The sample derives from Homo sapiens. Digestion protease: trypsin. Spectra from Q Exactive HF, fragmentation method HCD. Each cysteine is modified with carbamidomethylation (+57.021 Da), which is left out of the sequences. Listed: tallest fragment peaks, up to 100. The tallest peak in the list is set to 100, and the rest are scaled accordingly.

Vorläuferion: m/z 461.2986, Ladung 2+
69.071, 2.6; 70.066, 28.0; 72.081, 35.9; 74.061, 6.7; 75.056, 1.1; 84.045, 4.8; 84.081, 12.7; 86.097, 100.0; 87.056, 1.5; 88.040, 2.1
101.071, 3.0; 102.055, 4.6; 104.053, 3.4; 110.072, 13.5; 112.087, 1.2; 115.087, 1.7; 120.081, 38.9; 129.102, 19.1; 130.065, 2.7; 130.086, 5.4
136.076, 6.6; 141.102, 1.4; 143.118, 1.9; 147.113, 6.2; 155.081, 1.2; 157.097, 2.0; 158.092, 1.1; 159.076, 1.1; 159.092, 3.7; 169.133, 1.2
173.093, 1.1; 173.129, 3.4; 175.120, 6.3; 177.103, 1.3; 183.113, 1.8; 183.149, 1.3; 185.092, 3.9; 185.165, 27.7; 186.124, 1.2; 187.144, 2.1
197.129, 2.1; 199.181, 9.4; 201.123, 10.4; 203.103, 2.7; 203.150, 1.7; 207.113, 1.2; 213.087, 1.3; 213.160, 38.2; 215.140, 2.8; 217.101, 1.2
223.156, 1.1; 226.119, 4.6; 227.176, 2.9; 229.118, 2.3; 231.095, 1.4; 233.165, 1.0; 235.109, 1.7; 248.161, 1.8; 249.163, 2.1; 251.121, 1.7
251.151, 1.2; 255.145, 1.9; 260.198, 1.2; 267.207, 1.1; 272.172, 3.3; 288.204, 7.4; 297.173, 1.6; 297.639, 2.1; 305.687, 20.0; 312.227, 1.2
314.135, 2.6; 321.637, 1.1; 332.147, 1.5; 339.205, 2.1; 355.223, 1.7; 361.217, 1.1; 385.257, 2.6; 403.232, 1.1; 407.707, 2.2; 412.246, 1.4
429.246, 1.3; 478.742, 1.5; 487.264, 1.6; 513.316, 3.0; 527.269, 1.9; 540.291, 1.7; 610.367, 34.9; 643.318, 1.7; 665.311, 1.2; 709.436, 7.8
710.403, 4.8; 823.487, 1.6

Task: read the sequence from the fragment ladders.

Neutral precursor mass: 920.583 Da, from m/z 461.2986 at charge 2+.

The y series goes from the C-terminus, and its starting value is water plus a proton (19.018):
y1 175.120: +156.102 = R
y2 272.172: +97.052 = P
y3 385.257: +113.085 = L/I
y4 513.316: +128.059 = Q
y5 610.367: +97.051 = P
y6 709.436: +99.069 = V
Step from the final y ion to the whole peptide (MH+): 212.15 = a gap that may be L/I + V (this step gives no order)

The b ions, taken from the N-terminus, build up from a proton (1.007):
b2 213.160: +212.153 = a gap that may be L/I + V (this step gives no order)
b3 312.227: +99.067 = V

Result: [212.153]VPQLPR, incomplete where a mass is shown. Leu and Ile weigh the same, so both are written L.

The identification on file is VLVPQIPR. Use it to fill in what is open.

VL weighs 212.152, for the gap of 212.153.
Total: 920.581 Da calculated, 920.583 Da from the precursor.

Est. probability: 0.99
Peak labels: 175.120 [y1 +R], 272.172 [y2 +P], 385.257 [y3 +I], 513.316 [y4 +Q], 610.367 [y5 +P], 305.687 [y5^2+], 709.436 [y6 +V], 355.223 [y6^2+], 213.160 [b2 +VL], 312.227 [b3 +V], 158.092 [y1-NH3], 255.145 [y2-NH3], 297.173 [y5-NH3^2+], 185.165 [a2], 169.133 [internal VP-CO], 197.129 [internal VP], 226.119 [internal PQ], 339.205 [internal PQI], 70.066 [immonium P], 72.081 [immonium V], 84.045 [immonium Q-NH3], 86.097 [immonium L/I], 101.071 [immonium Q], 112.087 [immonium R-NH3]